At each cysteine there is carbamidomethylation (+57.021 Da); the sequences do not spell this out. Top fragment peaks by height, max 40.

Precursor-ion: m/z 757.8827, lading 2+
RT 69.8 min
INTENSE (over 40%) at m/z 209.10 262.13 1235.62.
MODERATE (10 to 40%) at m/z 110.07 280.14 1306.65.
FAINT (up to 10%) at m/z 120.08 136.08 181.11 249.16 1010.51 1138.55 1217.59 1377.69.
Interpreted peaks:
y10	1010.51
y11	1138.55
y12	1235.62
y13	1306.65
y14	1377.69
b2	209.10
b3	280.14
y12-H2O	1217.59
b3-H2O	262.13
a2	181.11
Imm-H	110.07
Imm-F	120.08
Rank 1: HAAPQGAAMAVSTFR
ID confidence: fairly confident
PTMs: none; Monoisotopic mass: 1513.7460 Da; Mass error: +3.2 ppm; Cleavages seen: 5 of 14; Neutral mass: 1513.751 Da; Termini: one end was not made by the enzyme; Stretches of unproven order: G6-R15

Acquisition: Proteins were digested with trypsin. For these measurements the instrument was Q Exactive Plus.